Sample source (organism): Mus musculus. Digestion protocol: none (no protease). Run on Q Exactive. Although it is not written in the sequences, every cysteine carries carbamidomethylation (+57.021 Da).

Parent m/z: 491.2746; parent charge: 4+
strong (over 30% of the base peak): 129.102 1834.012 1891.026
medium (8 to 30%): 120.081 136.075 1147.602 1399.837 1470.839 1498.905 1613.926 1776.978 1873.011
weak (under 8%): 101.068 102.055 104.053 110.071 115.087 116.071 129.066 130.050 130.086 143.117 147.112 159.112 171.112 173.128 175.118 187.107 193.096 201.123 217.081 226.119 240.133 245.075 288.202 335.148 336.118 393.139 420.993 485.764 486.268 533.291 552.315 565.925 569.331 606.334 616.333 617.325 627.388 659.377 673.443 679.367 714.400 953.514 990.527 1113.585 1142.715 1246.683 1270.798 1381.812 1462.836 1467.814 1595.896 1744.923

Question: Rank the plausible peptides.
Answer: AGGYDVEKNNSRIKLGLK
Match confidence: 0.99

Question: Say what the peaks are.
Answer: 102.055: E immonium; 129.066: b2; 129.102: y1-H2O; 130.086: y1-NH3; 136.075: Y immonium; 143.117: int LG-CO; 147.112: y1; 159.112: y3²⁺; 171.112: int LG; 336.118: int GYD; 393.139: int GGYD; 627.388: y11-NH3²⁺; 1270.798: y11; 1381.812: y12-H2O; 1399.837: y12; 1498.905: y13; 1613.926: y14; 1776.978: y15; 1834.012: y16; 1873.011: y17-H2O; 1891.026: y17

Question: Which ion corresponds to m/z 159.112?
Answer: m/z 159.112: y3²⁺, the last 3 residues (GLK), charge 2+.

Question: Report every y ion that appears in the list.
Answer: y1, y3, y11, y12, y13, y14, y15, y16 and y17.

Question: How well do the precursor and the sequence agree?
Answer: Against the calculated m/z of 491.2746, the error is -0.1 ppm.

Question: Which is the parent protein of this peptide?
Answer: Histone H1.5 (H1-5, P43276), residues 68 to 85; number of other genes with the same peptide: 1.